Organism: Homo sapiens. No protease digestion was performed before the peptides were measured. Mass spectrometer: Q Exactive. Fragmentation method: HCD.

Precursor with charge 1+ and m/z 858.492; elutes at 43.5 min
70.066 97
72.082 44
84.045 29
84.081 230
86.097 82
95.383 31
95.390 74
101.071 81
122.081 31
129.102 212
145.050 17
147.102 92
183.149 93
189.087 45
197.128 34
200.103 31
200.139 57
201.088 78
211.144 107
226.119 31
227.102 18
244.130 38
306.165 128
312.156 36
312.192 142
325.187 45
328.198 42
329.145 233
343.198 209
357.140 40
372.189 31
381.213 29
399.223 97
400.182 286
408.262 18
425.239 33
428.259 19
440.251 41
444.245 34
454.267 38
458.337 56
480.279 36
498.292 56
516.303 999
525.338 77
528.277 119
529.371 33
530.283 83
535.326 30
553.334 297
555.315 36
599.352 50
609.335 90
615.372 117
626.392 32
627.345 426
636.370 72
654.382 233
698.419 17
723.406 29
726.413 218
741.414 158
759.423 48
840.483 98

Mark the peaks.
306.165 (y3 +TSV), 516.303 (y5 +PI), 615.372 (y6 +V), 244.130 (b2 +KD), 343.198 (b3 +V), 440.251 (b4 +P), 553.334 (b5 +I), 654.382 (b6 +T), 741.414 (b7 +S), 498.292 (y5-H2O), 535.326 (b5-H2O), 636.370 (b6-H2O), 723.406 (b7-H2O), 525.338 (a5), 626.392 (a6), 840.483 (precursor-H2O), 183.149 (internal PI-CO), 189.087 (internal TS), 197.128 (internal VP), 211.144 (internal PI), 312.156 (internal DVP), 312.192 (internal PIT), 399.223 (internal PITS), 425.239 (internal DVPI), 70.066 (immonium P), 72.082 (immonium V), 84.081 (immonium K-NH3), 86.097 (immonium L/I)

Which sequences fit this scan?
KDVPITSV
Match confidence: very strong, 99%
Likely co-fragmented peptide: AEQAKVVL (1+, m/z 857.51): 201.088 (b2), 329.145 (b3), 400.182 (b4), 458.337 (y4), 528.277 (b5), 529.371 (y5), 627.345 (b6), 726.413 (b7)